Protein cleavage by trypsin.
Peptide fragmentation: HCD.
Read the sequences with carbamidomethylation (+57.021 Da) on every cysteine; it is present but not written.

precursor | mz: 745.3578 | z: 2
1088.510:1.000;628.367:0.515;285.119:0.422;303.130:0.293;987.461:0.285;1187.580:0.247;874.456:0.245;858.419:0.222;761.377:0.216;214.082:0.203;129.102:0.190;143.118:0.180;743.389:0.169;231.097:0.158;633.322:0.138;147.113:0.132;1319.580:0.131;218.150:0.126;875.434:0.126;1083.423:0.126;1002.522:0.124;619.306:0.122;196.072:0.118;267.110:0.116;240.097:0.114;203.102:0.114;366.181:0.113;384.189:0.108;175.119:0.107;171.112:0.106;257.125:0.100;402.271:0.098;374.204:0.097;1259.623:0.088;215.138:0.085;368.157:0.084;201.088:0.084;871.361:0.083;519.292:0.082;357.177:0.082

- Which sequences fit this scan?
  TEEQQIQSEIER (confidence 99%)

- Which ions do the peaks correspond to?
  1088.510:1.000 unknown;628.367:0.515 unknown;285.119:0.422 unknown;303.130:0.293 unknown;987.461:0.285 unknown;1187.580:0.247 unknown;874.456:0.245 y7;858.419:0.222 unknown;761.377:0.216 y6;214.082:0.203 unknown;129.102:0.190 unknown;143.118:0.180 unknown;743.389:0.169 unknown;231.097:0.158 b2;633.322:0.138 y5;147.113:0.132 unknown;1319.580:0.131 unknown;218.150:0.126 unknown;875.434:0.126 unknown;1083.423:0.126 unknown;1002.522:0.124 y8;619.306:0.122 unknown;196.072:0.118 unknown;267.110:0.116 unknown;240.097:0.114 unknown;203.102:0.114 a2;366.181:0.113 unknown;384.189:0.108 unknown;175.119:0.107 y1;171.112:0.106 unknown;257.125:0.100 unknown;402.271:0.098 unknown;374.204:0.097 unknown;1259.623:0.088 y10;215.138:0.085 unknown;368.157:0.084 unknown;201.088:0.084 unknown;871.361:0.083 unknown;519.292:0.082 unknown;357.177:0.082 unknown

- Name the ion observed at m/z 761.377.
  At m/z 761.377 the ion is y6, which denotes the last 6 residues (QSEIER), charge 1+.

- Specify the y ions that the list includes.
  y1, y5, y6, y7, y8 and y10.

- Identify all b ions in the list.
  b2.

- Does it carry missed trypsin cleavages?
  None present.